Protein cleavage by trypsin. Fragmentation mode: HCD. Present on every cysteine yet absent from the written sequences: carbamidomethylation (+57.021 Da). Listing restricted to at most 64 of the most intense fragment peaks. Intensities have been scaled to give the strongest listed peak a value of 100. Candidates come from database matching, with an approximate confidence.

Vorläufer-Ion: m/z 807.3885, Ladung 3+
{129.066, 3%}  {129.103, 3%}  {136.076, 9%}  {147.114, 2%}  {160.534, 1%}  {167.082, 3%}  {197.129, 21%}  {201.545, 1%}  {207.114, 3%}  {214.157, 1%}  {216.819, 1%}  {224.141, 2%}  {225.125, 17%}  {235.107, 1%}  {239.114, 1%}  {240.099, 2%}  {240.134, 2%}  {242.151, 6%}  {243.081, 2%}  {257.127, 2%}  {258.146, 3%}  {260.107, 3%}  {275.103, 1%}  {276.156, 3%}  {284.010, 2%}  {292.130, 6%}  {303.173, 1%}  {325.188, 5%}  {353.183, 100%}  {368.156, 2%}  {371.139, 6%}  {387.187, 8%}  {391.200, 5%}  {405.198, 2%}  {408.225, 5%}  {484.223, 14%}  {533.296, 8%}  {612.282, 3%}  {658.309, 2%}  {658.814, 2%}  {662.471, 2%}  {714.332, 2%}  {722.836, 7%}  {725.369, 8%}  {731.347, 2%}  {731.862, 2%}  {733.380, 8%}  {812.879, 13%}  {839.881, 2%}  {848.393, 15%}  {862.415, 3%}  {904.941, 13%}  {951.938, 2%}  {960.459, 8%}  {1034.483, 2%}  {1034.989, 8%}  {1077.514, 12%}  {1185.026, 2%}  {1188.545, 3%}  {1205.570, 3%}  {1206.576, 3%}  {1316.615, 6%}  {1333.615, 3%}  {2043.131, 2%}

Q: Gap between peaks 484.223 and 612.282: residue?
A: It works out to 128.059, which fits glutamine (Q) (residue mass 128.059).

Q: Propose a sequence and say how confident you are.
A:
1. [-17.0265]-QLQMQIAYQQQSQEAEKEEK (secure, 99%)

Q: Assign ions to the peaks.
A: [(129.103, "y1-H2O+"), (136.076, "Imm-Y"), (147.114, "y1+"), (197.129, "a2+"), (207.114, "b2-H2O+"), (214.157, "internal LQ-CO"), (225.125, "b2+"), (235.107, "internal AY"), (242.151, "internal LQ"), (257.127, "internal QQ"), (258.146, "y2-H2O+"), (260.107, "internal QM"), (276.156, "y2+"), (292.130, "internal YQ"), (325.188, "a3+"), (353.183, "b3+"), (387.187, "y3-H2O+"), (405.198, "y3+"), (484.223, "b4+"), (533.296, "y4+"), (612.282, "b5+"), (658.309, "y11-H2O++"), (658.814, "y11-H2O++ isotope"), (722.836, "y12-NH3++"), (725.369, "b6+"), (731.347, "y12++"), (733.380, "y6+"), (812.879, "y13++"), (839.881, "y14-NH3++"), (848.393, "y14++"), (862.415, "y7+"), (904.941, "y15++"), (960.459, "y16-NH3++"), (1034.483, "y17++"), (1077.514, "y9+"), (1188.545, "y10-NH3+"), (1205.570, "y10+"), (1206.576, "y10+ isotope"), (1316.615, "y11-NH3+"), (1333.615, "y11+")]